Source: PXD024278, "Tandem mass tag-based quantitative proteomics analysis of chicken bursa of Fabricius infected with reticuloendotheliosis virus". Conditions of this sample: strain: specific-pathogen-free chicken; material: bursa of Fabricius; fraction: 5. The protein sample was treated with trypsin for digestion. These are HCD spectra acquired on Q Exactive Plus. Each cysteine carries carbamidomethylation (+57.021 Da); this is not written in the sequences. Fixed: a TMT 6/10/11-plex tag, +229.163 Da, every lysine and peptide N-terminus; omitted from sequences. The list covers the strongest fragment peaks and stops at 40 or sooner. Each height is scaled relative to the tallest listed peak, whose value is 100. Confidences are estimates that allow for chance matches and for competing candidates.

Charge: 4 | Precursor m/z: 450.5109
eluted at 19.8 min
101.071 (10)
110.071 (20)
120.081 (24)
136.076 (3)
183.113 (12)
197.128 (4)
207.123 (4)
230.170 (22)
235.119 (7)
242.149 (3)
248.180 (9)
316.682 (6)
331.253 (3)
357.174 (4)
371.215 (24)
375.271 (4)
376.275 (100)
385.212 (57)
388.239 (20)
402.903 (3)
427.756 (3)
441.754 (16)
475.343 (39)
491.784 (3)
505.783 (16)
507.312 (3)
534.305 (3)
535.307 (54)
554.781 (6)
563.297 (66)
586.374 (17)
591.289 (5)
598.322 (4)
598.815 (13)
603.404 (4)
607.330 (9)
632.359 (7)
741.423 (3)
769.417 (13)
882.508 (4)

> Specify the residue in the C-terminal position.
K, lysine.

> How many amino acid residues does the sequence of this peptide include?
A total of 12 residues.

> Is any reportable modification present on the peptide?
None.

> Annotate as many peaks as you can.
imm. Q 101.071
imm. H 110.071
imm. F 120.081
internal PH-CO 207.123
whole tag 230.170
internal PH 235.119
internal LQ 242.149
internal LQD 357.174
y1 376.275
b5++ 385.212
b2 388.239
b6++ 441.754
y2 475.343
b7++ 505.783
a3 507.312
b3 535.307
b8-NH3++ 554.781
b8++ 563.297
y3-NH3 586.374
internal PHLQD 591.289
b9++ 598.815
y3 603.404
b4 632.359
a5 741.423
b5 769.417
b6 882.508

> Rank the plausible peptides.
SAFPHLQDAQVK
Reliability: firm

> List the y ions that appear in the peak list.
y1, y2 and y3.